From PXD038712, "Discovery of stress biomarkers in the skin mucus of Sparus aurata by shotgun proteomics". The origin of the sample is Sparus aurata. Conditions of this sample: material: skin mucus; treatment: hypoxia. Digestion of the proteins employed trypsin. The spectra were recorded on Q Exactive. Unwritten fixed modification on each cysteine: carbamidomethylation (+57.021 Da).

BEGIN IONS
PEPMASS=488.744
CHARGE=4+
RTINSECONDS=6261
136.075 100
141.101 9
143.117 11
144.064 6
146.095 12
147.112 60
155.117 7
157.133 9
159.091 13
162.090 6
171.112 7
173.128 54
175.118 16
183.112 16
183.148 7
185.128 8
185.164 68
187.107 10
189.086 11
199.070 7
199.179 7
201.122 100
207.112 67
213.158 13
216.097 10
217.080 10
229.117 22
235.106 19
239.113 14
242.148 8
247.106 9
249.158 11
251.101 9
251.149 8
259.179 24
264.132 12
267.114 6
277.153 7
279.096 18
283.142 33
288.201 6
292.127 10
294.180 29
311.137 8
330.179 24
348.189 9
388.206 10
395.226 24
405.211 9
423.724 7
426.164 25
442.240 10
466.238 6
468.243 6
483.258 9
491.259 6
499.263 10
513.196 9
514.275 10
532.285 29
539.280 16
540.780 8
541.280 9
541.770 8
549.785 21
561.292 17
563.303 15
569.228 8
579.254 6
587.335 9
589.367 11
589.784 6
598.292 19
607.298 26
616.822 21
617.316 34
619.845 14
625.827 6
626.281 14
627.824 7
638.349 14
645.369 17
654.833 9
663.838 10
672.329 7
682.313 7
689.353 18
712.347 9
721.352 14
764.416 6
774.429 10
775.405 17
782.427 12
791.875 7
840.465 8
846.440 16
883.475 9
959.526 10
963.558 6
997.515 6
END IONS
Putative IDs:
1. LSFYDLDTNTHIHTFK, probability 0.99
Elemental formula: C90H130N22O27
Share of listed intensity explained: 60%
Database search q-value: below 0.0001
Precursor neutral mass: 1950.947 Da
Annotated peaks: 136.075 -> immonium Y | 147.112 -> y1 | 173.128 -> a2 | 183.112 -> b2-H2O | 189.086 -> int DT-CO | 199.070 -> int DT-H2O | 201.122 -> b2 | 207.112 -> int SF-CO | 216.097 -> int TN | 217.080 -> int DT | 229.117 -> int DL | 235.106 -> int SF | 239.113 -> int TH | 251.101 -> int YD-CO | 251.149 -> int HI | 277.153 -> y2-NH3 | 279.096 -> int YD | 283.142 -> int FY-CO | 294.180 -> y2 | 311.137 -> int FY | 330.179 -> b3-H2O | 348.189 -> b3 | 388.206 -> int HIH | 395.226 -> y3 | 426.164 -> int FYD | 442.240 -> y7^2+ | 466.238 -> int NTHI | 499.263 -> y8^2+ | 513.196 -> int SFYD | 514.275 -> y4-H2O | 532.285 -> y4 | 540.780 -> y9-H2O^2+ | 541.280 -> y9-H2O^2+ 13C | 549.785 -> y9^2+ | 598.292 -> y10-H2O^2+ | 607.298 -> y10^2+ | 626.281 -> b5 | 645.369 -> y5 | 654.833 -> y11-H2O^2+ | 663.838 -> y11^2+ | 712.347 -> y12-H2O^2+ | 721.352 -> y12^2+ | 764.416 -> y6-H2O | 782.427 -> y6 | 883.475 -> y7 | 997.515 -> y8
Likely interfering peptide: VIQYLAHVASSFK, charge 3, m/z 488.27; its peaks: 213.158 -> b2 | 468.243 -> y4 | 539.280 -> y5 | 638.349 -> y6 | 775.405 -> y7 | 846.440 -> y8 | 959.526 -> y9